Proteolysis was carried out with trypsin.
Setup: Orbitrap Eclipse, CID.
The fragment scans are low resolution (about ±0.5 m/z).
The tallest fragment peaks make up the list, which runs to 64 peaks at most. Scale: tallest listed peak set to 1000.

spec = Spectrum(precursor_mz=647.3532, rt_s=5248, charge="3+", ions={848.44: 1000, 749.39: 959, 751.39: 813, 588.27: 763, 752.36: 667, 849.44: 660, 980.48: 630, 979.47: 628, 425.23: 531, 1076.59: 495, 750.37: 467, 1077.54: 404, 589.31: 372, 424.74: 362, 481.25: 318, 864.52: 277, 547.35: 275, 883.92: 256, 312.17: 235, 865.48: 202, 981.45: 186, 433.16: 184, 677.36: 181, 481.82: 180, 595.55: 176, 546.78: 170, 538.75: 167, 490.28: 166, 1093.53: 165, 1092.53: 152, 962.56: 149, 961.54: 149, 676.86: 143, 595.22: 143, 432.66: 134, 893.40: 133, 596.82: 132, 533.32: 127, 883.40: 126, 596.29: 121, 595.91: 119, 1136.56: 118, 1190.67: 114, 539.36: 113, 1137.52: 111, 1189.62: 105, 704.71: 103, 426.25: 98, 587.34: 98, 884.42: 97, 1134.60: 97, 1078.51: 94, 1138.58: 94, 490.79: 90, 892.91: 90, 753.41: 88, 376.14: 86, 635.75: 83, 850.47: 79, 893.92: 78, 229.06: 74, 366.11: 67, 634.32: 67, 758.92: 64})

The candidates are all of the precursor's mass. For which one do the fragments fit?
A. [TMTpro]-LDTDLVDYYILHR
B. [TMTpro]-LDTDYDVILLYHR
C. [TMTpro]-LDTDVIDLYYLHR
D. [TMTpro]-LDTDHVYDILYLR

Choice C, [TMTpro]-LDTDVIDLYYLHR. Per candidate, the matched b and y ions number 17 for A, 8 for B, 21 for C and 7 for D.

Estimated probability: 99%
Marked peaks:
| m/z | ion |
|---|---|
| 312.17 | y2+ |
| 376.14 | y5++ |
| 425.23 | y3+ |
| 426.25 | y3+ iso1 |
| 432.66 | y6++ |
| 481.25 | b6++ |
| 490.28 | y7++ |
| 533.32 | b2+ |
| 538.75 | b7++ |
| 546.78 | y8++ |
| 588.27 | y4+ |
| 589.31 | y4+ iso1 |
| 595.55 | b8++ |
| 596.82 | y9++ |
| 634.32 | b3+ |
| 677.36 | b9++ |
| 749.39 | b4+ |
| 750.37 | b4+ iso1 |
| 751.39 | y5+ |
| 848.44 | b5+ |
| 849.44 | b5+ iso1 |
| 864.52 | y6+ |
| 883.92 | b12++ |
| 961.54 | b6+ |
| 979.47 | y7+ |
| 1076.59 | b7+ |
| 1077.54 | b7+ iso1 |
| 1092.53 | y8+ |
| 1189.62 | b8+ |